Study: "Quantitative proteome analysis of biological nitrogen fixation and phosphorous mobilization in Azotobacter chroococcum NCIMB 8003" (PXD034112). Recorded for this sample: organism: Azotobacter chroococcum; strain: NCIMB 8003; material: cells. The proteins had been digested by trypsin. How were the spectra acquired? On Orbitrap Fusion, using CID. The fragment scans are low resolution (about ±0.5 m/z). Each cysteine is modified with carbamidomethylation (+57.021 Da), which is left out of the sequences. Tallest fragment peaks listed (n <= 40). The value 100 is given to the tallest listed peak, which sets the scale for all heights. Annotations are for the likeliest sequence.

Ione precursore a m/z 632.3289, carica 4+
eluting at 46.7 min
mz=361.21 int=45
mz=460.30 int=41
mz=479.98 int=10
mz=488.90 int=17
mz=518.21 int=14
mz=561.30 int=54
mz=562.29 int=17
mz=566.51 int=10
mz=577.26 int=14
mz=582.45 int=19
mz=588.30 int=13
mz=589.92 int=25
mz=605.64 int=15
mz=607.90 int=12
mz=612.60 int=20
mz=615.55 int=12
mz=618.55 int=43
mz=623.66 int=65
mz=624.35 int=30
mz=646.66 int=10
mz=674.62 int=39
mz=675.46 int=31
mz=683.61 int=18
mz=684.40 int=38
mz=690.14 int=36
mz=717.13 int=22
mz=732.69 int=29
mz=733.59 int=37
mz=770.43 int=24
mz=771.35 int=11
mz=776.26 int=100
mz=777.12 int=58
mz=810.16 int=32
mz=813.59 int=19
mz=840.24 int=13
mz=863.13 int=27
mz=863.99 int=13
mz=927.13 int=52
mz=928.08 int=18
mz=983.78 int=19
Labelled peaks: 776.26 y14^2+ or y20^3+; 561.30 y5; 927.13 b16^2+; 361.21 y3; 618.55 b11^2+ or b16^3+; 460.30 y4; 674.62 y6 or y12^2+; 684.40 y18^3+; 733.59 y19^3+; 810.16 y21^3+; 732.69 y13^2+; 863.13 b15^2+; 589.92 b10^2+; 813.59 b14^2+; 983.78 b17^2+; 488.90 b8^2+ or y13^3+; 562.29 y5 iso1; 646.66 y11^2+
Candidates, best first:
#1 VTQFKNEESDGYRAVQITVGER (0.99)
Mods: none | Elemental formula: C108H172N32O38 | Calculated mass: 2525.2510 Da | Error: +14.0 ppm | Intensity explained: 57% | Backbone bonds with an ion: 12 of 21 | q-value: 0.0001 | Neutral mass: 2525.286 Da | Residues whose order the peaks leave open: T2-Q3, K5-S9, Y12-A14, G20-R22